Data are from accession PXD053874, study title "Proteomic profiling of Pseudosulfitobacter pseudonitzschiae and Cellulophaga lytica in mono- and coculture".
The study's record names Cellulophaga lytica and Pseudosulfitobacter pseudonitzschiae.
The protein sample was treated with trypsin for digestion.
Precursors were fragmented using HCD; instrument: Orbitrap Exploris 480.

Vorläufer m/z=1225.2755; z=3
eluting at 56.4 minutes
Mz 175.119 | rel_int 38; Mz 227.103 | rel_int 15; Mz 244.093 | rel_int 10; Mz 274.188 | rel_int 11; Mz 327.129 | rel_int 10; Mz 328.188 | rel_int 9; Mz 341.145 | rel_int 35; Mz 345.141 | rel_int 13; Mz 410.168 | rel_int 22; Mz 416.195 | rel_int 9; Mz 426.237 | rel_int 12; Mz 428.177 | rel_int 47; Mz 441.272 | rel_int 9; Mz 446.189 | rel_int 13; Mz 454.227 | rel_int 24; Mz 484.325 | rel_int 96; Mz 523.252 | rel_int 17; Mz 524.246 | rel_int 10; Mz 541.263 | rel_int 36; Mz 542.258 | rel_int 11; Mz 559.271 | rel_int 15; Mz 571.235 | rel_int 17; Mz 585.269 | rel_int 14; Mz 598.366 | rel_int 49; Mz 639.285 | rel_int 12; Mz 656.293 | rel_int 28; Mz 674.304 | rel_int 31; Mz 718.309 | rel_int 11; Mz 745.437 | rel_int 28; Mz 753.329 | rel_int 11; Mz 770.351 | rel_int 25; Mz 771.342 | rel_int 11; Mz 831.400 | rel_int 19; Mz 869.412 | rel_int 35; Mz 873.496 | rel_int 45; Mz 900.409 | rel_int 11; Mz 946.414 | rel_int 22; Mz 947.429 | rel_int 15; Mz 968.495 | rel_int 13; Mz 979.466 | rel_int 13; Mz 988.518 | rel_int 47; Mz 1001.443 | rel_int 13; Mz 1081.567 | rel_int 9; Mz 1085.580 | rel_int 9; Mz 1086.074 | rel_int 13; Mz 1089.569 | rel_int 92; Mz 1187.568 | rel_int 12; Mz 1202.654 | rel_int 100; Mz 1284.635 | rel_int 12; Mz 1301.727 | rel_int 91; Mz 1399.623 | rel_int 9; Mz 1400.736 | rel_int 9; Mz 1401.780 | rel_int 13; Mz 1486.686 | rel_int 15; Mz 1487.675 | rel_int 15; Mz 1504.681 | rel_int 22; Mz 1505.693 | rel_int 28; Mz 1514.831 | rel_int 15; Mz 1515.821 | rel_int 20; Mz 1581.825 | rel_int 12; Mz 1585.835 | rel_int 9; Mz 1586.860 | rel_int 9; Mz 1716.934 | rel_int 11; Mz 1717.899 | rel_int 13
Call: ENTTIDPETQDFLPENIMANVVLTDQFNPLVR (confident)
Modifications: none; Formula: C161H253N41O55S; Monoisotopic mass: 3672.7981 Da; Precursor mass error: +1.8 ppm; Share of listed intensity explained: 71%; Bond coverage: 18 of 31; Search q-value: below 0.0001; From protein: Gliding motility protein SprA N-terminal domain-containing protein (Celly_1877, F0RCK3); Organism: Cellulophaga lytica; Order not shown by the fragments: E1-N2, P7-T9, Q10-L13, P14-A19, N20-V21, P29-L30
Assigned peaks: 175.119 y1, 227.103 PE internal, 244.093 b2, 274.188 y2, 327.129 b3-H2O, 341.145 PEN internal, 345.141 b3, 416.195 MANV internal, 428.177 b4-H2O, 446.189 b4, 454.227 LPEN internal, 484.325 y4, 541.263 b5-H2O, 559.271 b5, 571.235 PETQD internal, 585.269 PENIM internal, 598.366 y5, 656.293 b6-H2O, 674.304 b6, 718.309 PETQDF internal, 745.437 y6, 873.496 y7, 988.518 y8, 1001.443 b9, 1085.580 y19²⁺, 1086.074 y19²⁺ iso1, 1089.569 y9, 1202.654 y10, 1301.727 y11, 1486.686 b13-H2O, 1504.681 b13, 1505.693 b13 iso1, 1514.831 y13